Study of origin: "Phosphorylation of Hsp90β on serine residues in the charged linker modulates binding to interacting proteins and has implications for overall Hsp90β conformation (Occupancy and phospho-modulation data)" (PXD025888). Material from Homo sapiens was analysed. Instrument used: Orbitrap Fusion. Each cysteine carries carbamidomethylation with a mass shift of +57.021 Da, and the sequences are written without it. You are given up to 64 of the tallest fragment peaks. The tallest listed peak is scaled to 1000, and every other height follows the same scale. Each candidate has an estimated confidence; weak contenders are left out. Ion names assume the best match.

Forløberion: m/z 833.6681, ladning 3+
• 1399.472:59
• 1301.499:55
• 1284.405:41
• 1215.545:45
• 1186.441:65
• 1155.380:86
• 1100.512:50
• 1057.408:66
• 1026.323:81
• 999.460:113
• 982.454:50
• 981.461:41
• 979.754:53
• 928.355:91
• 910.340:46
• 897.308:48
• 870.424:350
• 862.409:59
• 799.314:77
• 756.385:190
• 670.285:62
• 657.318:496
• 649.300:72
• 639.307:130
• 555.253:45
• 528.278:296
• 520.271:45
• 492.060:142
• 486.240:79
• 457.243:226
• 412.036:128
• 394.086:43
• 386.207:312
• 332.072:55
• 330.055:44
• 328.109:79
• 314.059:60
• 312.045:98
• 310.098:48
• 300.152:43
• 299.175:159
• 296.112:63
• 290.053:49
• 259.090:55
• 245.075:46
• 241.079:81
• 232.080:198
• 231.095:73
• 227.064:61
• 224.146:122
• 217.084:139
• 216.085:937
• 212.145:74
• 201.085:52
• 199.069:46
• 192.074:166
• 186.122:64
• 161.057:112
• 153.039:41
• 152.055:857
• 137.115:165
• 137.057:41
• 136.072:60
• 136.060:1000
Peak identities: 657.318: y7; 870.424: y9; 386.207: y4; 528.278: y6; 457.243: y5; 756.385: y8; 137.115: y1-H2O; 299.175: y3; 639.307: y7-H2O; 224.146: b2; 999.460: y10; 928.355: b8-H3PO4; 1155.380: b9; 1026.323: b8; 486.240: b4; 799.314: b7-H3PO4; 212.145: y2; 1186.441: b10-H3PO4; 670.285: b6-H3PO4; 1399.472: b11; 1301.499: b11-H3PO4; 982.454: y10-NH3; 1100.512: y11; 897.308: b7; 1215.545: y12; 555.253: b5-H3PO4; 300.152: int(VEA); 1284.405: b10; 981.461: y10-H2O
Best hit: SK[Label:13C(6)15N(2)]FDS[Phospho]DEEEEDTENVEAASSGK[Label:13C(6)15N(2)] - 0.98
Mods: a heavy SILAC label on K2, phosphorylation on S5 and a heavy SILAC label on K22; Molecular formula: C84[13C]12H148N21[15N]4O50P; Precursor error: -0.2 ppm; Intensity explained: 41%; Bonds covered: 16 of 21; Taxon: Homo sapiens; Observed mass: 2497.982 Da